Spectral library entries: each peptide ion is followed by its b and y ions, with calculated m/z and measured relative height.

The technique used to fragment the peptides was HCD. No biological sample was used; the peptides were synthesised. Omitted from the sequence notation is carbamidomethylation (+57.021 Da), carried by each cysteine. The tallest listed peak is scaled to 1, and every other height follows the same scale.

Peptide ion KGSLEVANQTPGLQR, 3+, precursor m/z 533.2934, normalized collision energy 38
    picco 175.119: 0.127 (y1)
    picco 186.124: 0.022 (b2)
    picco 258.145: 0.011 (b5++)
    picco 273.156: 0.011 (b3)
    picco 285.672: 0.211 (y5++)
    picco 303.178: 0.048 (y2)
    picco 307.679: 0.008 (b6++)
    picco 343.198: 0.011 (b7++)
    picco 386.240: 0.039 (b4)
    picco 416.262: 0.044 (y3)
    picco 464.248: 0.011 (b9++)
    picco 473.283: 0.216 (y4)
    picco 515.282: 0.156 (b5)
    picco 570.336: 1.000 (y5)
    picco 614.351: 0.259 (b6)
    picco 671.383: 0.093 (y6)
    picco 685.388: 0.163 (b7)
    picco 799.431: 0.114 (b8)
    picco 799.442: 0.114 (y7)
    picco 913.485: 0.011 (y8)
    picco 927.489: 0.049 (b9)

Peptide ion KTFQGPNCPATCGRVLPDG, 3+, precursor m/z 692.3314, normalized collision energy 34
    picco 191.066: 0.092 (y2)
    picco 230.150: 0.063 (b2)
    picco 288.119: 1.000 (y3)
    picco 387.201: 0.065 (b7++)
    picco 401.203: 0.058 (y4)
    picco 467.216: 0.160 (b8++)
    picco 505.277: 0.103 (b4)
    picco 562.298: 0.126 (b5)
    picco 571.785: 0.064 (y11++)
    picco 659.351: 0.034 (b6)
    picco 713.394: 0.170 (y7)
    picco 773.394: 0.244 (b7)
    picco 788.361: 0.162 (b14++)
    picco 837.896: 0.097 (b15++)
    picco 873.425: 0.341 (y8)
    picco 894.438: 0.164 (b16++)
    picco 933.425: 0.184 (b8)
    picco 974.472: 0.513 (y9)
    picco 1045.510: 0.122 (y10)
    picco 1142.562: 0.268 (y11)

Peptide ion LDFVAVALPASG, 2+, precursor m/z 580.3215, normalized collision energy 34
    picco 163.071: 0.318 (y2)
    picco 229.118: 0.150 (b2)
    picco 234.108: 0.066 (y3)
    picco 331.161: 1.000 (y4)
    picco 376.187: 0.166 (b3)
    picco 444.245: 0.144 (y5)
    picco 475.255: 0.051 (b4)
    picco 515.282: 0.026 (y6)
    picco 546.292: 0.135 (b5)
    picco 645.361: 0.065 (b6)
    picco 716.398: 0.113 (b7)
    picco 829.482: 0.047 (b8)

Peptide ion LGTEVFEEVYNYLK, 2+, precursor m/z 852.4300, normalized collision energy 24
    picco 147.113: 0.135 (y1)
    picco 171.113: 0.022 (b2)
    picco 260.197: 0.169 (y2)
    picco 272.160: 0.091 (b3)
    picco 401.203: 0.201 (b4)
    picco 423.260: 0.123 (y3)
    picco 500.271: 0.238 (b5)
    picco 537.303: 0.187 (y4)
    picco 647.340: 0.081 (b6)
    picco 700.366: 0.293 (y5)
    picco 767.377: 0.020 (y12++)
    picco 776.383: 0.048 (b7)
    picco 799.435: 0.153 (y6)
    picco 905.425: 0.075 (b8)
    picco 928.477: 0.304 (y7)
    picco 1004.494: 0.098 (b9)
    picco 1057.520: 0.433 (y8)
    picco 1167.557: 0.054 (b10)
    picco 1204.589: 1.000 (y9)
    picco 1281.600: 0.041 (b11)
    picco 1303.657: 0.257 (y10)
    picco 1432.699: 0.053 (y11)
    picco 1444.663: 0.043 (b12)
    picco 1557.747: 0.018 (b13)

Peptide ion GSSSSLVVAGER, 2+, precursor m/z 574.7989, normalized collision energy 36
    picco 145.061: 0.096 (b2)
    picco 175.119: 0.229 (y1)
    picco 232.093: 0.018 (b3)
    picco 304.162: 0.027 (y2)
    picco 319.125: 0.005 (b4)
    picco 361.183: 0.201 (y3)
    picco 406.157: 0.016 (b5)
    picco 432.220: 0.431 (y4)
    picco 519.241: 0.018 (b6)
    picco 531.289: 0.895 (y5)
    picco 618.309: 0.005 (b7)
    picco 630.357: 1.000 (y6)
    picco 743.441: 0.452 (y7)
    picco 830.473: 0.459 (y8)
    picco 917.505: 0.252 (y9)
    picco 1004.537: 0.101 (y10)

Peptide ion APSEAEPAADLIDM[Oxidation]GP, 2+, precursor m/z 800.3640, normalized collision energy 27
    picco 116.071: 0.484 (y1)
    picco 169.097: 0.052 (b2)
    picco 173.092: 1.000 (y2)
    picco 256.129: 0.083 (b3)
    picco 320.127: 0.526 (y3)
    picco 385.172: 0.248 (b4)
    picco 435.154: 0.852 (y4)
    picco 456.209: 0.177 (b5)
    picco 548.238: 0.157 (y5)
    picco 585.251: 0.970 (b6)
    picco 661.323: 0.120 (y6)
    picco 682.304: 0.088 (b7)
    picco 753.341: 0.225 (b8)
    picco 776.349: 0.081 (y7)
    picco 824.378: 0.274 (b9)
    picco 847.387: 0.047 (y8)
    picco 939.405: 0.578 (b10)
    picco 1015.477: 0.547 (y10)
    picco 1052.490: 0.584 (b11)
    picco 1165.573: 0.512 (b12)
    picco 1280.600: 0.306 (b13)
    picco 1427.636: 0.134 (b14)
    picco 1484.657: 0.066 (b15)